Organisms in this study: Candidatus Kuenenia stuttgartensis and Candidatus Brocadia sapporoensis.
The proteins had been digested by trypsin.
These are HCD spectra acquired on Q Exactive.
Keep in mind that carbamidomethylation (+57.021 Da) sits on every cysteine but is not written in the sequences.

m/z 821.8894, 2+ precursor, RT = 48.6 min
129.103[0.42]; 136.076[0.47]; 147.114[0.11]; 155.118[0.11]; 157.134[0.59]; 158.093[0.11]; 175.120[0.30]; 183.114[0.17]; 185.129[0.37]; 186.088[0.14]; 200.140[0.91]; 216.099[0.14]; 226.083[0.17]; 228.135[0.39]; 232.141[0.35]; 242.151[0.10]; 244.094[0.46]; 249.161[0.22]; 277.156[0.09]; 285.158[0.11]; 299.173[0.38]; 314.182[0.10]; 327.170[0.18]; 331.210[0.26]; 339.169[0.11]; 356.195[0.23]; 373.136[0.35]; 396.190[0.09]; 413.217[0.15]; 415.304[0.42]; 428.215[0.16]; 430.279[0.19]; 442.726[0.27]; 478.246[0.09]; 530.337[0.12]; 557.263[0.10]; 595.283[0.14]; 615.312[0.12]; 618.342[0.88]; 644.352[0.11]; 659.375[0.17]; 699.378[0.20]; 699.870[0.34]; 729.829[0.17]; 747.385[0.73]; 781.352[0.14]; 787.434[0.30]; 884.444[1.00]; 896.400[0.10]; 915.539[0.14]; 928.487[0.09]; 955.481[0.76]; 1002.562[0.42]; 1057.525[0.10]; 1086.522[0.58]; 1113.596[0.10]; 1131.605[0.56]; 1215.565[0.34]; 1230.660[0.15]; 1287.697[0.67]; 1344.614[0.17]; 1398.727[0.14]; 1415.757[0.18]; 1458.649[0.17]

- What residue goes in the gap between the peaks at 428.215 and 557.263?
  The gap equals 129.048 and corresponds to glutamate (E), which has a residue mass of 129.043.

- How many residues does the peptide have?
  15 residues.

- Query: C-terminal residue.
  R (arginine).

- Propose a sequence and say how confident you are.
  ALNEEMAHEGMVVGR
Confidence: 0.99
Other contenders: none

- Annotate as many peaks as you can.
  884.444  y8
200.140  internal-LN-CO
618.342  y6
955.481  y9
747.385  y7
157.134  a2
1086.522  y10
244.094  internal-NE
228.135  internal-LN
299.173  b3
185.129  b2
373.136  internal-NEE
232.141  y2
1215.565  y11
175.120  y1
442.726  y8 2+
331.210  y3
430.279  y4
729.829  y13 2+
1344.614  y12
1458.649  y13
226.083  internal-NE-H2O
428.215  b4
216.099  internal-NE-CO
158.093  y1-NH3
314.182  y3-NH3
557.263  b5
896.400  b8
478.246  y9 2+

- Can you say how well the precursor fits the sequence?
  The error is +2.4 ppm, given a calculated m/z of 821.8874.